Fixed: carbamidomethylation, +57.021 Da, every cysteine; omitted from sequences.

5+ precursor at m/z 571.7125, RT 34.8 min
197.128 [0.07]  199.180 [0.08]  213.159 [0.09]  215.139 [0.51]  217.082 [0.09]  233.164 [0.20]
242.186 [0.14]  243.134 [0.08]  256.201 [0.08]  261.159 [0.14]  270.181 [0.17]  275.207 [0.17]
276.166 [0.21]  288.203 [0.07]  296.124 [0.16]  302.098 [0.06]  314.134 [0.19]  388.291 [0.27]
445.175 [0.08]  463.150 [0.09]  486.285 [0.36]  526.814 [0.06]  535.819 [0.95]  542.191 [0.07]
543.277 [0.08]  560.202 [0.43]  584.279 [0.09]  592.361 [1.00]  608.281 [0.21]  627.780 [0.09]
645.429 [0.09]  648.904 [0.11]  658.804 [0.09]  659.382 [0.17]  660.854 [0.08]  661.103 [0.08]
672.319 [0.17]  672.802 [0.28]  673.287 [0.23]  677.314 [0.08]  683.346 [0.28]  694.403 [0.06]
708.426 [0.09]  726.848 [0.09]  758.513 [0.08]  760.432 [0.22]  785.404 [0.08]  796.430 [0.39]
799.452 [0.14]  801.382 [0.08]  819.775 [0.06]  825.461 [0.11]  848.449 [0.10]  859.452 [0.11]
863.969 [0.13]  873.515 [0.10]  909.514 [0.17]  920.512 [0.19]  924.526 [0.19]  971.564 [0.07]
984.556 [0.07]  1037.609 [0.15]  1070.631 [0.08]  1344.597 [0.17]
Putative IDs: {"TLPSEMDIKLEGDEIIVTRPNDLKK": 0.99}
Elemental formula: C124H212N32O42S
Share of listed intensity explained: 51%
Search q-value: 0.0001
Source protein: Large ribosomal subunit protein uL6 (rplF, A0AAQ2UDQ9)
Location: 37-61
Precursor neutral mass: 2853.526 Da
Fragment ions:
* 592.361 = y10++
* 535.819 = y9++
* 215.139 = b2
* 560.202 = internal PSEMD
* 486.285 = y8++
* 388.291 = y3
* 673.287 = internal PSEMDI
* 314.134 = internal PSE
* 920.512 = y16++
* 275.207 = y2
* 296.124 = internal PSE-H2O
* 799.452 = y14++
* 863.969 = y15++
* 648.904 = y11++
* 848.449 = y22+++
* 463.150 = internal SEMD
* 445.175 = internal PSEM
* 1070.631 = y9
* 971.564 = y8
* 984.556 = y17++
* 197.128 = b2-H2O
* 694.403 = y18+++
* 302.098 = internal EGD
* 526.814 = y9-H2O++

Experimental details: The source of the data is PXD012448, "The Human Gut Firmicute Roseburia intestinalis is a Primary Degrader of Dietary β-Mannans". Sample from Roseburia intestinalis L1-82. Recorded for this sample: strain: L1-82; genome: PRJNA30005; medium: YCFA with 0.5% glucose; time: mid-exponential phase. The proteins were cleaved with trypsin. Spectra were recorded on Q Exactive using HCD fragmentation.